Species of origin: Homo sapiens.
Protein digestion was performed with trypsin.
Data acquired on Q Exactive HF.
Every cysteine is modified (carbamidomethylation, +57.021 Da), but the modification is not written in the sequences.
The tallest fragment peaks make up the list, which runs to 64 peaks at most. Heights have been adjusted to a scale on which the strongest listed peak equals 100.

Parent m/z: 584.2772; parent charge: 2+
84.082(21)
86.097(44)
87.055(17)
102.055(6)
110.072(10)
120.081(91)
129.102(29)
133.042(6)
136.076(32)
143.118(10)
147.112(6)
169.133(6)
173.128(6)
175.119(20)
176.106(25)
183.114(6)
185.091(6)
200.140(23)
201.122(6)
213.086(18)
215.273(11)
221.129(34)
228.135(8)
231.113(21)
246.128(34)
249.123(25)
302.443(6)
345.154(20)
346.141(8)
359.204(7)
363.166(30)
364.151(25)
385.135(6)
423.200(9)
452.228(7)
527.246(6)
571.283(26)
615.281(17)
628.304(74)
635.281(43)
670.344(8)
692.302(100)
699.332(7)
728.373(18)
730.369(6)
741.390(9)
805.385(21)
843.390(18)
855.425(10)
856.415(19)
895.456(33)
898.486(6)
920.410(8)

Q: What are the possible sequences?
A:
#1 FTNIGPDTM[+15.9949]R (prob. 99%)

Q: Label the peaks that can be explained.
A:
  175.119 y1
  423.200 y3
  635.281 y5
  692.302 y6
  805.385 y7
  249.123 b2
  363.166 b3
  359.204 y3-CH4SO
  571.283 y5-CH4SO
  628.304 y6-CH4SO
  741.390 y7-CH4SO
  855.425 y8-CH4SO
  231.113 b2-H2O
  345.154 b3-H2O
  346.141 b3-NH3
  221.129 a2
  185.091 PD-CO internal
  200.140 NI-CO internal
  213.086 PD internal
  228.135 NI internal
  86.097 Imm-L/I
  87.055 Imm-N
  120.081 Imm-F

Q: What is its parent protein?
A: Fibronectin (FN1, P02751), residues 1366 to 1375.